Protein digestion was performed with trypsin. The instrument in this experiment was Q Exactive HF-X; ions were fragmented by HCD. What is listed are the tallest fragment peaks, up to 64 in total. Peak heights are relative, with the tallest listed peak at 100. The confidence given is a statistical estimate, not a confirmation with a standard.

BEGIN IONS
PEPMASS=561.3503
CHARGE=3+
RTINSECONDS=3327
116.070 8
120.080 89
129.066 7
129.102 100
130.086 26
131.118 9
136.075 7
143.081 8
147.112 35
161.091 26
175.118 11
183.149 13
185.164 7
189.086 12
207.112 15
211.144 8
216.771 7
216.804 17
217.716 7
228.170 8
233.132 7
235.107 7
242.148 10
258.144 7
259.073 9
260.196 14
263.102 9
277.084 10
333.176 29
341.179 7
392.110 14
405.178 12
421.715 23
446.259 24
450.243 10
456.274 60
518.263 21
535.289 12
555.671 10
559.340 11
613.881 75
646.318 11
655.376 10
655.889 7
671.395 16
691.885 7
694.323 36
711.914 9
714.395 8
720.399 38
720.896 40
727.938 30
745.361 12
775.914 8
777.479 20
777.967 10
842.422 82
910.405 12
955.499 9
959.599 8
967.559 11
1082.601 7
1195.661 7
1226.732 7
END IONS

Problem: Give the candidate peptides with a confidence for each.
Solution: KVIDPVAPRYVALLK (prob. 0.99)

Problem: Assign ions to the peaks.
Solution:
ion	m/z
y1-H2O	129.102
y1-NH3	130.086
imm Y	136.075
y1	147.112
b2-NH3	211.144
b2	228.170
y2	260.196
b4	456.274
precursor-NH3 3+	555.671
y11 2+	613.881
b12 2+	655.376
y12 2+	671.395
y13 2+	727.938
y8	959.599

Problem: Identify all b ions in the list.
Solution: b2, b4 and b12.

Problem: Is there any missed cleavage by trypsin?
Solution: The chain stayed uncut after K1 and R9, which makes 2.

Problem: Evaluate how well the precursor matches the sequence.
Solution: Theory gives m/z 561.3503; the error is then 0.0 ppm.

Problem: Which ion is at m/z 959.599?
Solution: The peak at m/z 959.599 is y8: the last 8 residues (PRYVALLK), charge 1+.